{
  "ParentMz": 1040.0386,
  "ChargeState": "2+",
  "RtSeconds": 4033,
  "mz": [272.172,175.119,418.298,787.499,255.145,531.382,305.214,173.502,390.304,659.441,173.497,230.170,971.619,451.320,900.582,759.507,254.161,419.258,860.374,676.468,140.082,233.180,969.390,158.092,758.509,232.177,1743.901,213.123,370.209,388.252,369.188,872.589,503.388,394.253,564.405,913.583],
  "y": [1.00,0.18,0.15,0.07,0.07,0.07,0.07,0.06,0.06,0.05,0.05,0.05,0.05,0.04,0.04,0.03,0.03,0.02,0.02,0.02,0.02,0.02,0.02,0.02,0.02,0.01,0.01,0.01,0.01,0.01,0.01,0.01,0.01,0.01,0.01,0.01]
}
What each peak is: 175.119 -> y1; 272.172 -> y2; 860.374 -> y8; 418.298 -> b1; 531.382 -> b2; 659.441 -> b3; 787.499 -> b4; 900.582 -> b5; 971.619 -> b6; 158.092 -> y1-17; 254.161 -> y2-18; 255.145 -> y2-17; 369.188 -> y3-18; 1743.901 -> b14-64; 390.304 -> a1; 503.388 -> a2; 759.507 -> a4; 872.589 -> a5; 370.209 -> int(LQQ); 305.214 -> cleaved tag
Ranking:
- [+304.2071]-LLQQLAM[+15.9949]TGTEEGDPR - confident, 99%
Modified residues: a TMTpro tag on the N-terminus and oxidation on M7; Monoisotopic mass: 2078.0639 Da; Matched intensity: 84%; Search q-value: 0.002; Observed mass: 2078.063 Da

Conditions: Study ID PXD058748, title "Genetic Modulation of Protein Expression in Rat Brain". The origin of the sample is Rattus norvegicus. Sample conditions: material: whole brain. Enzyme used for proteolysis: trypsin. Instrument and fragmentation method: Orbitrap Fusion, HCD.